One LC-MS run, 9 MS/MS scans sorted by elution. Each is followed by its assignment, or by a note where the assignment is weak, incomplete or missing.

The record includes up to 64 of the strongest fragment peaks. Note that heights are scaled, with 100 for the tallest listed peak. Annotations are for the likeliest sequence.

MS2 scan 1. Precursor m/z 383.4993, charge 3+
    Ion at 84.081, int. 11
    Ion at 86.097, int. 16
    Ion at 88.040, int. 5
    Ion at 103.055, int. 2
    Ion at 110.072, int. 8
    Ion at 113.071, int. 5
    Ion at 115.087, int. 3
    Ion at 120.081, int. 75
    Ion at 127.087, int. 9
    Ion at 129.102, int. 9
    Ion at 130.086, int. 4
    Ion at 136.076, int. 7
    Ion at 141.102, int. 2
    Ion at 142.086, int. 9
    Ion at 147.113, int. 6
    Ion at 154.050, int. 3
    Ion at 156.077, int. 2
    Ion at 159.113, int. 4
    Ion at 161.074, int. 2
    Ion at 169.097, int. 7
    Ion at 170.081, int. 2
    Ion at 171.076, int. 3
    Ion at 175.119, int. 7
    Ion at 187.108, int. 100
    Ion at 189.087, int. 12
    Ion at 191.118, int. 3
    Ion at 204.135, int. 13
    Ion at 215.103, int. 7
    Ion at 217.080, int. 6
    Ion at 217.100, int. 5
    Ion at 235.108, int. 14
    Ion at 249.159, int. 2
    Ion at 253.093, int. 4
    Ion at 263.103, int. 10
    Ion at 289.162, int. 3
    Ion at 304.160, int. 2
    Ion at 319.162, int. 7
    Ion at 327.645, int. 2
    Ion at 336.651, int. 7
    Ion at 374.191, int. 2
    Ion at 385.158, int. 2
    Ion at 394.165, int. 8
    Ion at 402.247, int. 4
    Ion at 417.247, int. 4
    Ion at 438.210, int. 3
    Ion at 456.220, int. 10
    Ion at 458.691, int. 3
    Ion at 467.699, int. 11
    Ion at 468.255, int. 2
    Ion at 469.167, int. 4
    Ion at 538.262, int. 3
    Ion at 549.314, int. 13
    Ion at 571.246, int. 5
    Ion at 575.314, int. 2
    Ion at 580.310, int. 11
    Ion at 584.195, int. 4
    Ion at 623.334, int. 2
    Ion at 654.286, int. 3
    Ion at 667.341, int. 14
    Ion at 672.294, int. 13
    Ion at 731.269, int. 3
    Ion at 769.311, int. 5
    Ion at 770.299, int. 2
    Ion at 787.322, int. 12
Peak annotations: none made
Best candidate: none found
Measured neutral mass: 1147.476 Da

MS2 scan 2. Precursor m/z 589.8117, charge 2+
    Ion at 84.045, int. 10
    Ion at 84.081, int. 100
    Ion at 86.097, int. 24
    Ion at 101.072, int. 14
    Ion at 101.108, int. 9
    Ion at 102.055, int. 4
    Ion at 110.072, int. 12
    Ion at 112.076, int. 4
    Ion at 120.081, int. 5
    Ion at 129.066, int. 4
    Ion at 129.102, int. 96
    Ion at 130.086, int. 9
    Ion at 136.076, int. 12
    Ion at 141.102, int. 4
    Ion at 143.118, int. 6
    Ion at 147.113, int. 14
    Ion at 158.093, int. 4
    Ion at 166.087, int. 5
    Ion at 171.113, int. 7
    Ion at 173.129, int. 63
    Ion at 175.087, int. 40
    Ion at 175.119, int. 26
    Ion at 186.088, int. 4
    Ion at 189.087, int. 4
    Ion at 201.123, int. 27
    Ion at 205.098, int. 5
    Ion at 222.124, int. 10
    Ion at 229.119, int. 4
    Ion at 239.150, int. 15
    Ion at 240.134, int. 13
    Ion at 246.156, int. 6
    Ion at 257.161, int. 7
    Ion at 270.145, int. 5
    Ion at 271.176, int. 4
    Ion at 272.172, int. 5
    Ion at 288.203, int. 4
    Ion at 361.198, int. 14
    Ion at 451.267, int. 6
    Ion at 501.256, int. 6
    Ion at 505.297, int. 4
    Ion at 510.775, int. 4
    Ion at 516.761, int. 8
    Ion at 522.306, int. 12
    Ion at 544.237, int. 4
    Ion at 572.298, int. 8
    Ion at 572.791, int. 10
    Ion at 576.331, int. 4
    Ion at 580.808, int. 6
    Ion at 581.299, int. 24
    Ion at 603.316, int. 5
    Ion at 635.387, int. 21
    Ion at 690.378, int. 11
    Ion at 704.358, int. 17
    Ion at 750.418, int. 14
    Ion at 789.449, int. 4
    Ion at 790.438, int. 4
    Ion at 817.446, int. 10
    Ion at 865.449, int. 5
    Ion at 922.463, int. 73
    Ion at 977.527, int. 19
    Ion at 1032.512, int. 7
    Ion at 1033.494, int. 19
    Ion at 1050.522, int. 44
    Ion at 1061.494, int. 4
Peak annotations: none made
Best candidate: unassigned
Measured neutral mass: 1177.609 Da

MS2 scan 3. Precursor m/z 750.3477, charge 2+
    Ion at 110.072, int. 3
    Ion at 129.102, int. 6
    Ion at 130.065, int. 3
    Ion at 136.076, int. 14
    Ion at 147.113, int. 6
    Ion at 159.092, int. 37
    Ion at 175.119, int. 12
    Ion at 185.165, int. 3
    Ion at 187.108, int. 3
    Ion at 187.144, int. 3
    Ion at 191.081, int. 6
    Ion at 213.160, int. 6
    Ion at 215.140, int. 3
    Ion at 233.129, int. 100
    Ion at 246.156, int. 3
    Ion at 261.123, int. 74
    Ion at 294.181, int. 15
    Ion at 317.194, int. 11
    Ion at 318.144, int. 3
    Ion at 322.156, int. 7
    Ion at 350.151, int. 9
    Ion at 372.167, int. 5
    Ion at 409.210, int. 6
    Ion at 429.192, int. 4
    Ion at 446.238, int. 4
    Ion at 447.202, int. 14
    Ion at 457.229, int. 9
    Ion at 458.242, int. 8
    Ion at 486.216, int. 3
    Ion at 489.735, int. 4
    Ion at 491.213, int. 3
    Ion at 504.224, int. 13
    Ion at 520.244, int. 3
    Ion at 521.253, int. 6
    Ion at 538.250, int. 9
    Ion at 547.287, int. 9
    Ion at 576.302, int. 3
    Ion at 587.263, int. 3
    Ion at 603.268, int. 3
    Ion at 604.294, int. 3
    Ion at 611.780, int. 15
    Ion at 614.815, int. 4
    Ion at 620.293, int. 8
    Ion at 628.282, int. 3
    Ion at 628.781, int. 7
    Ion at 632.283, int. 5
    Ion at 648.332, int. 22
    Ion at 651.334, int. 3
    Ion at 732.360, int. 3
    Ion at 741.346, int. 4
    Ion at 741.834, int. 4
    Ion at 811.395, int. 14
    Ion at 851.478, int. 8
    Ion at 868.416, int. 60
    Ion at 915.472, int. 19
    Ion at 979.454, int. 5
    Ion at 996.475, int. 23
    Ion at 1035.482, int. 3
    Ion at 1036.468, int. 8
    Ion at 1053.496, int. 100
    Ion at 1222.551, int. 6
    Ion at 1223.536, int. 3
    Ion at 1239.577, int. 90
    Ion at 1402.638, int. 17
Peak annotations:
y1 +R	175.119
y2 +A	246.156
y3 +A	317.194
y4 +E	446.238
y5 +T	547.287
y6 +T	648.332
y7 +Y	811.395
y8 +G	868.416
y9 +Q	996.475
y10 +G	1053.496
y11 +W	1239.577
y11^2+	620.293
y12 +Y	1402.638
b2 +PY	261.123
b3 +W	447.202
b4 +G	504.224
b5 +Q	632.283
y9-17	979.454
y9-18^2+	489.735
y10-18	1035.482
y11-17	1222.551
y11-17^2+	611.780
b3-18	429.192
b4-18	486.216
a2	233.129
precursor-18^2+	741.346
precursor-17^2+	741.834
internal YW-28	322.156
internal YW	350.151
internal WGQ	372.167
Imm-Y	136.076
Imm-W	159.092
Best candidate: PYWGQGYTTEAAR [0.99]
Mass error: -2.2 ppm
Share of listed intensity explained: 80%
Measured neutral mass: 1498.681 Da
Order not fixed by the main ion series: none

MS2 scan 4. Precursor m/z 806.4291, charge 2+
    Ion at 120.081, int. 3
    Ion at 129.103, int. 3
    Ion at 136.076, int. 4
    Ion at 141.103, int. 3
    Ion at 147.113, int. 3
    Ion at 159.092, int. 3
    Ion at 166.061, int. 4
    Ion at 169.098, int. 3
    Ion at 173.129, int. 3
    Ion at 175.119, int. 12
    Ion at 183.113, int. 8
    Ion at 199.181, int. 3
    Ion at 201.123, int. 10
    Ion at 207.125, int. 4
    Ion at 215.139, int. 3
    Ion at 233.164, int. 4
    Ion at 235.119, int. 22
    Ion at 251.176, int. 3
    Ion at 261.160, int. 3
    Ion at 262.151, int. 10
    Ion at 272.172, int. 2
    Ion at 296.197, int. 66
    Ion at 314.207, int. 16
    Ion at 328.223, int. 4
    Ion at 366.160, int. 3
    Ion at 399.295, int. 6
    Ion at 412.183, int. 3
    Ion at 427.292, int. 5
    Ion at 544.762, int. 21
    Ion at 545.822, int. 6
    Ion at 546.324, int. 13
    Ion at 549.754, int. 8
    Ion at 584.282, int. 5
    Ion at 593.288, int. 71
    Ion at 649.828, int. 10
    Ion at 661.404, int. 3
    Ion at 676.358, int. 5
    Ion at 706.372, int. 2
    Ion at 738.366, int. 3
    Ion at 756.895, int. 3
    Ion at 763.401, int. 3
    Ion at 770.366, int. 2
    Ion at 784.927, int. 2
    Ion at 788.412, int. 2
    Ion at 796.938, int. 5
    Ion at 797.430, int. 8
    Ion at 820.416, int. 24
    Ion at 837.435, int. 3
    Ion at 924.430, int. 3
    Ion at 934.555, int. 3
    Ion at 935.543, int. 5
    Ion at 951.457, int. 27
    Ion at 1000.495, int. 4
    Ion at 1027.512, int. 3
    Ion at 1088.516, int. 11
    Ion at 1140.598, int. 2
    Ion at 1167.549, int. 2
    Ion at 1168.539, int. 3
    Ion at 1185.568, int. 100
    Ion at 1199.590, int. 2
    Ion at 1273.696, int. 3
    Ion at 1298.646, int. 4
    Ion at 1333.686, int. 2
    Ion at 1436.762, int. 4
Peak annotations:
y1 +R	175.119
y9	951.457
y10 +H	1088.516
y10^2+	544.762
y11 +P	1185.568
y11^2+	593.288
y12 +L	1298.646
y12^2+	649.828
y13^2+ +L	706.372
y14^2+ +T	756.895
b2 +VT	201.123
b3 +L	314.207
b4 +L	427.292
b6 +PH	661.404
y11-18	1167.549
y11-17	1168.539
y11-18^2+	584.282
b2-18	183.113
b3-18	296.197
a2	173.129
a4	399.295
precursor-18^2+	797.430
internal PH-28	207.125
internal TL	215.139
internal PH	235.119
internal TLL	328.223
Best candidate: VTLLPHM(+15.99)GSATIE(+14.02)GR [0.80]
Measured neutral mass: 1610.844 Da

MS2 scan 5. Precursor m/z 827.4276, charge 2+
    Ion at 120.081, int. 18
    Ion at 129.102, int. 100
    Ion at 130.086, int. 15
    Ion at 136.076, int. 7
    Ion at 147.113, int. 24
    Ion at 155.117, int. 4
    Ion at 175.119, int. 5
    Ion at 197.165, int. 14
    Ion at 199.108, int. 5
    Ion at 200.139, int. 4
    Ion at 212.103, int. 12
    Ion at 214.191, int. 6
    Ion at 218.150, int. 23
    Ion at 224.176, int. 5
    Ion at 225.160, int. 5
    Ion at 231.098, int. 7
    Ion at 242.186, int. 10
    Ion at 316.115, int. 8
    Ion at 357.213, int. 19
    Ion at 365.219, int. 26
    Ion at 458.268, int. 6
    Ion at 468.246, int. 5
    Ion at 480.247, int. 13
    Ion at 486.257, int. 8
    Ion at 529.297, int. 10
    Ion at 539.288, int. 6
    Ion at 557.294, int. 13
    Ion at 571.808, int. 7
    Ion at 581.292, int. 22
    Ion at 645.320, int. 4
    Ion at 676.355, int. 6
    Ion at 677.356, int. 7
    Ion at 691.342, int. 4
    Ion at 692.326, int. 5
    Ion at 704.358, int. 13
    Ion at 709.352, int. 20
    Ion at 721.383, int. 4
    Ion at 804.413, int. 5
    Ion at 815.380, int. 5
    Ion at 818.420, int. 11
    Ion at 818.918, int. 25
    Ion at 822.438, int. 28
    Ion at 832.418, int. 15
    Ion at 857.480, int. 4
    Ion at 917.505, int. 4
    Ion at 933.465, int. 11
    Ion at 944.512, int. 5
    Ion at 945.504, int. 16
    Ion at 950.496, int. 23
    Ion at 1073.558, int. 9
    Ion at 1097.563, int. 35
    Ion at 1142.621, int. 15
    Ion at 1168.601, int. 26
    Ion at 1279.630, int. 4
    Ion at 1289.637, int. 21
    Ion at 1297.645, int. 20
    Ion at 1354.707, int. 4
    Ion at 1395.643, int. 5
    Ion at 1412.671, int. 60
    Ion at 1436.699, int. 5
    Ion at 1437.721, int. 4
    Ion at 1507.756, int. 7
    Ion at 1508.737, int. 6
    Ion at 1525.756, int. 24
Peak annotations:
y1 +R	175.119
y9	857.480
y10 +S	944.512
y12 +PT	1142.621
y12^2+	571.808
y14 +PN(+0.98)	1354.707
b7-18	692.326
precursor-18^2+	818.420
precursor-17^2+	818.918
Best candidate: GELPN(+0.98)PTSADAIAVAAR [0.35]; GELPNPTSADAIAVAAR via the M+1 peak [0.30]
Deamidation and a 13C precursor both add about 1 Da.
Measured neutral mass: 1652.841 Da

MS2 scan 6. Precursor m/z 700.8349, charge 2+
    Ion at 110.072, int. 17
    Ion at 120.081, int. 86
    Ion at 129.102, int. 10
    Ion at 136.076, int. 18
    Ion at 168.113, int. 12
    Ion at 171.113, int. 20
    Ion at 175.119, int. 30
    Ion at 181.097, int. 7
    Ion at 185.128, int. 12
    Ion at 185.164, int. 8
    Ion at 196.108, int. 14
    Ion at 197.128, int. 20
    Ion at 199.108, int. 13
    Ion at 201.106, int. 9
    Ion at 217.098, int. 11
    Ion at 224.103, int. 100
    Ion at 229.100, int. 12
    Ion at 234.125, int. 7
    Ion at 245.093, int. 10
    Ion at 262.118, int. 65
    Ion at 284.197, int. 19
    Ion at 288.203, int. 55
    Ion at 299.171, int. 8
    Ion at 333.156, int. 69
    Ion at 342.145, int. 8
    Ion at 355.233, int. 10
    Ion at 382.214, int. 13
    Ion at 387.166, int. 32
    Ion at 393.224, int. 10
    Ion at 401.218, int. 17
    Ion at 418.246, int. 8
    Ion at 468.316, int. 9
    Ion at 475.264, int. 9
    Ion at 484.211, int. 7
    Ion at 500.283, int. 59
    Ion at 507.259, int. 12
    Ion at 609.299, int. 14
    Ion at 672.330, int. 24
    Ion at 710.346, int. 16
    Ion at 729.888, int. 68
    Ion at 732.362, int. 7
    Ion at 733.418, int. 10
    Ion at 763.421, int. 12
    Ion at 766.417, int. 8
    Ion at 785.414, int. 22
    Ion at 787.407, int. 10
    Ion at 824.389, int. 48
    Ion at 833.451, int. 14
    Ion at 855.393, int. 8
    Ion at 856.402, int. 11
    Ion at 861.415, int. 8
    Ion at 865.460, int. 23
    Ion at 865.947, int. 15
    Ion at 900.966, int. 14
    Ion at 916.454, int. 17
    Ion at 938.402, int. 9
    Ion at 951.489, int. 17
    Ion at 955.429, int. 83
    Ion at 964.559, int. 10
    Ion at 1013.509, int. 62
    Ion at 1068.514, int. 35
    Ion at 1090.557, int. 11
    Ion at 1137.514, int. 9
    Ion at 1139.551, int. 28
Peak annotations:
y1 +R	175.119
y6	710.346
y7 +N	824.389
y8 +M	955.429
y9 +L	1068.514
y10 +A	1139.551
b2 +FN	262.118
b3 +A	333.156
y8-17	938.402
b2-17	245.093
a2	234.125
internal NAL	299.171
Imm-F	120.081
Best candidate: FNALMNASE(+14.02)SFR [0.85]
Mass error: -0.1 ppm
Share of listed intensity explained: 34%
Measured neutral mass: 1399.655 Da
Order not fixed by the main ion series: F1-N2, A7-F11

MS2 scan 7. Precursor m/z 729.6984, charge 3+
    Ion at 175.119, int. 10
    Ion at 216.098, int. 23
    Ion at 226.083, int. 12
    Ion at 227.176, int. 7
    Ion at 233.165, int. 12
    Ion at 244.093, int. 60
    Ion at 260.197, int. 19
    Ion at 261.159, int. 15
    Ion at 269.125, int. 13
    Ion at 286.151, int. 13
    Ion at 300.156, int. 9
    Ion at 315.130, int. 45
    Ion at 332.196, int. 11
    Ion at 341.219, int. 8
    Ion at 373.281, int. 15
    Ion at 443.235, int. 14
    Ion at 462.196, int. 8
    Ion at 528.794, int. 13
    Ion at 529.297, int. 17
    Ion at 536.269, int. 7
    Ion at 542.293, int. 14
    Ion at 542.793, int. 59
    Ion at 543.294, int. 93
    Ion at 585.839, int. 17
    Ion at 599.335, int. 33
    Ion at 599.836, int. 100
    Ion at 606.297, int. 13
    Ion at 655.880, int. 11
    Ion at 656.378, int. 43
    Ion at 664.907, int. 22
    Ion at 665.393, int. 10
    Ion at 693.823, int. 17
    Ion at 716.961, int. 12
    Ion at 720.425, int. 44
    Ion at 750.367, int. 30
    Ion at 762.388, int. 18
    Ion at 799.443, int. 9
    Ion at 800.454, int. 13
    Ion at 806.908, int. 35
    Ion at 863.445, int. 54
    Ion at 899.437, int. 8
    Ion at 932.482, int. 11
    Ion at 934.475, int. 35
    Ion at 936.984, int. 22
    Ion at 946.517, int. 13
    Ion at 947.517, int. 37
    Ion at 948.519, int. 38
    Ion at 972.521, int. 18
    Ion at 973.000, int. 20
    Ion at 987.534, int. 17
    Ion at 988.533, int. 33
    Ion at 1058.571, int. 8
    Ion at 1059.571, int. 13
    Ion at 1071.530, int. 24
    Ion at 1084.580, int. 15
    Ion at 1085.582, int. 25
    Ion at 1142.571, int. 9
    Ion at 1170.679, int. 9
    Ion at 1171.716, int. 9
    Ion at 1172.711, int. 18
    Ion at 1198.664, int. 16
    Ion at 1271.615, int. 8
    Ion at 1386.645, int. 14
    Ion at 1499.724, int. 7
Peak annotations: none made
Best candidate: no peptide assigned
Measured neutral mass: 2186.073 Da

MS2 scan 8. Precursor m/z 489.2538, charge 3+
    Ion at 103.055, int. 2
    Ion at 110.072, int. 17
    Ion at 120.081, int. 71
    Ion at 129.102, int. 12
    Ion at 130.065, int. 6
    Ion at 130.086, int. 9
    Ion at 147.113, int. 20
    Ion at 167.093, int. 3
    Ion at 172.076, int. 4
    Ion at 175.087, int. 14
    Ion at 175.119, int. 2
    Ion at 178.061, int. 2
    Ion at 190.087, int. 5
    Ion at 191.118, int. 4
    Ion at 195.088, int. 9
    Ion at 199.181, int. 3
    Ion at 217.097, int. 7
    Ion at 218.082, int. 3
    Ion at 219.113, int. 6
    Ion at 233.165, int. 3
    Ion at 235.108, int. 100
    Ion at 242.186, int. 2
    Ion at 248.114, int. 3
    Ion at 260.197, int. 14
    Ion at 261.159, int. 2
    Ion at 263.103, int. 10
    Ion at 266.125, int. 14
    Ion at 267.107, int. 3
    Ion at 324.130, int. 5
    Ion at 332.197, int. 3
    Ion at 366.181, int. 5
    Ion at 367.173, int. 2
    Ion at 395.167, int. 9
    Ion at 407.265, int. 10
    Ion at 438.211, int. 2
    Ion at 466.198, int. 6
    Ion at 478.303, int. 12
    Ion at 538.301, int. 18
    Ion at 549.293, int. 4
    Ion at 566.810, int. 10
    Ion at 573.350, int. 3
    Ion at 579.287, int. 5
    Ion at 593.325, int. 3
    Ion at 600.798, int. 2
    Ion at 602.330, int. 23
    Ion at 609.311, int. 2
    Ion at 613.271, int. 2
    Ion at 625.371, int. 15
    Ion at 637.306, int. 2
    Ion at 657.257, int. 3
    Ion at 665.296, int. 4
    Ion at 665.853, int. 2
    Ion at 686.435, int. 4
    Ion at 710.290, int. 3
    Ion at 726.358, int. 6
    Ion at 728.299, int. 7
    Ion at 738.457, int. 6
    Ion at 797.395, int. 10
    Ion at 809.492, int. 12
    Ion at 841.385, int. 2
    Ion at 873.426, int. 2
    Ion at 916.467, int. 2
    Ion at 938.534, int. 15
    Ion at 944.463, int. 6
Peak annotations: none made
Best candidate: unassigned
Measured neutral mass: 1464.740 Da

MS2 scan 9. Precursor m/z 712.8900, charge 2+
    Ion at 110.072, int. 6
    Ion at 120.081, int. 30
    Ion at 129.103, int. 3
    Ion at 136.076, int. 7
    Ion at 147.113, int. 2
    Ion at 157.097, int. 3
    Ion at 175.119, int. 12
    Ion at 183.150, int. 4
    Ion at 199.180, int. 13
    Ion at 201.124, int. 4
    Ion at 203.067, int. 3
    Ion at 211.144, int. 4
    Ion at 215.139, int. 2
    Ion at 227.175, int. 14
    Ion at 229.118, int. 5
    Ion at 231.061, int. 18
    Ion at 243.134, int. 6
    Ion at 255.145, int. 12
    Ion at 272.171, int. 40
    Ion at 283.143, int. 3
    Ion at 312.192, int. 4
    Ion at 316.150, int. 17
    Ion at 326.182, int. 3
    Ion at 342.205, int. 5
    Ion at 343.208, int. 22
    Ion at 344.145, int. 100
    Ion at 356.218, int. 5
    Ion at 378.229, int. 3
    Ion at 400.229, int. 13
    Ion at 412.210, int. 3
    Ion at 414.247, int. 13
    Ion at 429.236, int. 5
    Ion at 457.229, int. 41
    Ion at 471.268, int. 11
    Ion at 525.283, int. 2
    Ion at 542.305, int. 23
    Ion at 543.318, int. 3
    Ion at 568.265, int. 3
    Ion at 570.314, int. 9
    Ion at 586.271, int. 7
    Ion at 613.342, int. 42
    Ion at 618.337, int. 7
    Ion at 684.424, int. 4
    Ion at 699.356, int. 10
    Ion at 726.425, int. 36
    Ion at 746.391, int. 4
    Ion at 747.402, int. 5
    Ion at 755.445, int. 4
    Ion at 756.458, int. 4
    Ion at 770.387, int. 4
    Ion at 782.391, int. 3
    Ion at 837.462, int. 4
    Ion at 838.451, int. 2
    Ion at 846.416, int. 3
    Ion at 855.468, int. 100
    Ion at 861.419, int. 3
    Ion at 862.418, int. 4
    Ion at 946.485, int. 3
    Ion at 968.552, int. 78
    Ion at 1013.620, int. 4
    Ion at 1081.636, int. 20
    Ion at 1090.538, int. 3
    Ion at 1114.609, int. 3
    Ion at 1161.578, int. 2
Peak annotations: none made
Best candidate: unassigned
Measured neutral mass: 1423.765 Da

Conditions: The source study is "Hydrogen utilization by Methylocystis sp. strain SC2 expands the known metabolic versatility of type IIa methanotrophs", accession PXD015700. The origin of the sample is Methylocystis hydrogenophila. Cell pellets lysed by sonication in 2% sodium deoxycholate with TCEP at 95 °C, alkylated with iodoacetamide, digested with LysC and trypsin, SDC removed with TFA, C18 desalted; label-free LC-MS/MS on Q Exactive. Recorded for this sample: strain: SC2; material: cells. Proteolysis was carried out with trypsin. Mass spectrometer: Q Exactive.